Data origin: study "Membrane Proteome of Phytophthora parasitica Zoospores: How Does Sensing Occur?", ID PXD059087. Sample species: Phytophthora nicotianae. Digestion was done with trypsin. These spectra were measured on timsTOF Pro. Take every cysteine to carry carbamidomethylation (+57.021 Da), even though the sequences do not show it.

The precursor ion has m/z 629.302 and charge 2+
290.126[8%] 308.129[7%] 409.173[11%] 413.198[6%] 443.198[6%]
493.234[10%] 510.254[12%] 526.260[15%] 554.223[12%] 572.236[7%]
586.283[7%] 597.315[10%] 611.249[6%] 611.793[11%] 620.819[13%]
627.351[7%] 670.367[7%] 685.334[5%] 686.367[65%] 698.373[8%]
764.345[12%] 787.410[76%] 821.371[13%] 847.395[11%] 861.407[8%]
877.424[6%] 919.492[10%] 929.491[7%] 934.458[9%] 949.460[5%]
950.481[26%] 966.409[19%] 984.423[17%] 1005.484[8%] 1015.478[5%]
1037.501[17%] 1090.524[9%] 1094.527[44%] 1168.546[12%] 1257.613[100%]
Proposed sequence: YGSYTGFAHLAA
Confidence: 99%
Mods: none; Elemental formula: C59H80N14O17; Calculated mass: 1256.5826 Da; Share of listed intensity explained: 51%; Neutral mass: 1256.589 Da; Specificity: one end was not made by the enzyme; Residues the ladder does not order: G6-H9, L10-A11
Matched peaks: 686.367 [y7], 787.410 [y8], 950.481 [y9], 1037.501 [y10], 1094.527 [y11], 308.129 [b3], 572.236 [b5], 984.423 [b9], 1168.546 [b11], 510.254 [y10-H2O^2], 554.223 [b5-H2O], 611.249 [b6-H2O], 966.409 [b9-H2O], 409.173 [internal-GSYT]